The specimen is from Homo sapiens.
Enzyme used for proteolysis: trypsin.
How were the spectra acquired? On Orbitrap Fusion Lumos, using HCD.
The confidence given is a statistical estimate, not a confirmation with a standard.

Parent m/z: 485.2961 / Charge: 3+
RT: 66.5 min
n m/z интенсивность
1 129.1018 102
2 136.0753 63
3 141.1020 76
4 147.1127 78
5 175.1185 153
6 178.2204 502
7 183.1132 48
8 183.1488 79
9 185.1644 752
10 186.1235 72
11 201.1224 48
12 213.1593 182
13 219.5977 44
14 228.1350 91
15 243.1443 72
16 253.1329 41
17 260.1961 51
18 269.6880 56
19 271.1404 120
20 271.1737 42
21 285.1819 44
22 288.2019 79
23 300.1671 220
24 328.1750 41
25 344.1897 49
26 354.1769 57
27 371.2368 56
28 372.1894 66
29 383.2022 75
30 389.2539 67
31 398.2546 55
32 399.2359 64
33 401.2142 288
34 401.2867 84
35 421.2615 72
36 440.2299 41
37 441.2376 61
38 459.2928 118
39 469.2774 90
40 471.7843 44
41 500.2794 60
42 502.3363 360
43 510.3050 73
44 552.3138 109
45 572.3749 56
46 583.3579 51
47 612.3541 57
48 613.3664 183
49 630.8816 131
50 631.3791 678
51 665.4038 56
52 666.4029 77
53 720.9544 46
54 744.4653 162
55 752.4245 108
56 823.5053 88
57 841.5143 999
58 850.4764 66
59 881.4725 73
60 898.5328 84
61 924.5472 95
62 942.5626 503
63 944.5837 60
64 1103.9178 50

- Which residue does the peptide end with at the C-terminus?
  Arginine, R.

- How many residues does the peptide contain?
  The peptide is 12 residues long.

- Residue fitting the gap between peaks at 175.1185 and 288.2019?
  gap=113.0834; residue=leucine or isoleucine (L/I); residue mass=113.0841

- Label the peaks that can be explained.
  175.1185 → y1 +R
288.2019 → y2 +I
401.2867 → y3 +L
502.3363 → y4 +T
631.3791 → y5 +E
744.4653 → y6 +I
841.5143 → y7 +P
421.2615 → y7(2+)
942.5626 → y8 +T
471.7843 → y8(2+)
213.1593 → b2 +LV
613.3664 → b5 +GK(+114.04)T
823.5053 → b7 +PI
271.1737 → y2-17
924.5472 → y8-18
612.3541 → y10-18(2+)
185.1644 → a2
300.1671 → internal GK(+114.04)
383.2022 → internal GK(+114.04)T-18
399.2359 → internal VGK(+114.04)
401.2142 → internal GK(+114.04)T
441.2376 → internal TPIE
500.2794 → internal VGK(+114.04)T

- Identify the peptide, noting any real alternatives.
  1. LVGK(+114.04)TPIETLIR, probability 99%

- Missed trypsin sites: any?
  None were missed.

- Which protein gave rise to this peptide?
  COUP transcription factor 2 (NR2F2, P24468), residues 386 to 397; the same sequence is also encoded elsewhere (other genes: 2).

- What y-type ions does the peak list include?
  y1, y2, y3, y4, y5, y6, y7 and y8.

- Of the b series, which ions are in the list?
  b2, b5 and b7.